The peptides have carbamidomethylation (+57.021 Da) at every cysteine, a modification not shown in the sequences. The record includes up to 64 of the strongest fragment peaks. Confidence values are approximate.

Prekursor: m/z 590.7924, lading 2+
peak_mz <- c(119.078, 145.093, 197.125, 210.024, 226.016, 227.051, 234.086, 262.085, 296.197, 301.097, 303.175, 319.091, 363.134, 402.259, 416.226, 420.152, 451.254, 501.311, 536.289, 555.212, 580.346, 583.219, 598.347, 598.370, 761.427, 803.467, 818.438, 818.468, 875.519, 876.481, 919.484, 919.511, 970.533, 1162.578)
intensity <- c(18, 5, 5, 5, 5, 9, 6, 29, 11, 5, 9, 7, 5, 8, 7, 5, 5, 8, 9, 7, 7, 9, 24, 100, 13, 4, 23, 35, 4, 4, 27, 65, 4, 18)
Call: TCTGYPVVQR
Certainty: 0.99
Runners-up: none close
Modifications: only the fixed ones | Molecular formula: C50H81N15O16S | Calculated monoisotopic mass: 1179.5706 Da | Precursor neutral mass: 1179.570 Da | Order not shown by the fragments: T1-C2, Q9-R10
Ion assignments: 262.085 (b2) | 296.197 (int. PVV) | 303.175 (y2) | 363.134 (b3) | 420.152 (b4) | 451.254 (y8-H2O^2) | 501.311 (y4) | 583.219 (b5) | 598.370 (y5) | 761.427 (y6) | 818.438 (y7) | 919.511 (y8)

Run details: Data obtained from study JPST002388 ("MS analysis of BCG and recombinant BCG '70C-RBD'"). The sample: organism: Mycobacterium bovis BCG; medium: Sauton medium; extract: SDS-PAGE gel band, in-gel trypsin digest. Digestion enzyme: trypsin. Instrument | TripleTOF 5600.